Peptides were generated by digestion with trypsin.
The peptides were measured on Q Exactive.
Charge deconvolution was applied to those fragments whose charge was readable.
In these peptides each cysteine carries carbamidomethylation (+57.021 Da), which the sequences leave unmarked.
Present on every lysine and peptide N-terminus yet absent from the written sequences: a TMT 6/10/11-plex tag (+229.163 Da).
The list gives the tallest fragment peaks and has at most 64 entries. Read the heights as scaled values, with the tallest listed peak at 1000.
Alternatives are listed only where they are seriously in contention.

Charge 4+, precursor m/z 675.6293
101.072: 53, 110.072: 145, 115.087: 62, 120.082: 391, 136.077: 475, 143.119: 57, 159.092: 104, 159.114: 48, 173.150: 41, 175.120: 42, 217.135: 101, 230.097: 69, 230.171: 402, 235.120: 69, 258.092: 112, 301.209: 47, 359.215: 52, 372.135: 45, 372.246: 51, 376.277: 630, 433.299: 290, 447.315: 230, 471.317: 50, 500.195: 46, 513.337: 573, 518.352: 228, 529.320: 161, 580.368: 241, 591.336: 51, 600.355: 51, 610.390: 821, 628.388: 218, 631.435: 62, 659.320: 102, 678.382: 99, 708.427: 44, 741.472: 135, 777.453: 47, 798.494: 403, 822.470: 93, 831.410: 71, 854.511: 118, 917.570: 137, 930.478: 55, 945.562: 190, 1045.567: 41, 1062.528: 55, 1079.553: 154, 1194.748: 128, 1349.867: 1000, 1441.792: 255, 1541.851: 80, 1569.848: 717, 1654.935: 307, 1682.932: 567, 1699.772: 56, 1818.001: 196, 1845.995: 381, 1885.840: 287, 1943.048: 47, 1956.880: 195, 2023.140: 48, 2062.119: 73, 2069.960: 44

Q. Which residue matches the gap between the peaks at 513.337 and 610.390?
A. The gap amounts to 97.053; the matching residue is proline (P) at residue mass 97.053.

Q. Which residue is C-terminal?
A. K (lysine).

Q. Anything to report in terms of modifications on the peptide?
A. No, none to report.

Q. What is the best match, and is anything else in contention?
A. EANDTAVIRLEQLYPFPHK [very high]

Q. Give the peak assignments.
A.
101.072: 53 immonium Q, 110.072: 145 immonium H, 115.087: 62 none, 120.082: 391 immonium F, 136.077: 475 immonium Y, 143.119: 57 none, 159.092: 104 none, 159.114: 48 none, 173.150: 41 none, 175.120: 42 none, 217.135: 101 none, 230.097: 69 none, 230.171: 402 whole tag, 235.120: 69 int(PH), 258.092: 112 none, 301.209: 47 none, 359.215: 52 b1, 372.135: 45 none, 372.246: 51 none, 376.277: 630 y1, 433.299: 290 none, 447.315: 230 none, 471.317: 50 none, 500.195: 46 none, 513.337: 573 y2, 518.352: 228 none, 529.320: 161 none, 580.368: 241 none, 591.336: 51 b9-H2O(2+), 600.355: 51 none, 610.390: 821 y3, 628.388: 218 none, 631.435: 62 none, 659.320: 102 b4, 678.382: 99 none, 708.427: 44 none, 741.472: 135 none, 777.453: 47 none, 798.494: 403 none, 822.470: 93 none, 831.410: 71 b6, 854.511: 118 y5, 917.570: 137 none, 930.478: 55 b7, 945.562: 190 none, 1045.567: 41 b16(2+), 1062.528: 55 none, 1079.553: 154 none, 1194.748: 128 none, 1349.867: 1000 none, 1441.792: 255 b11, 1541.851: 80 a12, 1569.848: 717 b12, 1654.935: 307 a13, 1682.932: 567 b13, 1699.772: 56 none, 1818.001: 196 a14, 1845.995: 381 b14, 1885.840: 287 none, 1943.048: 47 b15, 1956.880: 195 none, 2023.140: 48 none, 2062.119: 73 none, 2069.960: 44 none

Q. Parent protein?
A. 2-oxoglutarate dehydrogenase E1 component (odhA, Q59106), residues 846 to 864.

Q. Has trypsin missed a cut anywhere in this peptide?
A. Count: 1. Location: after R9.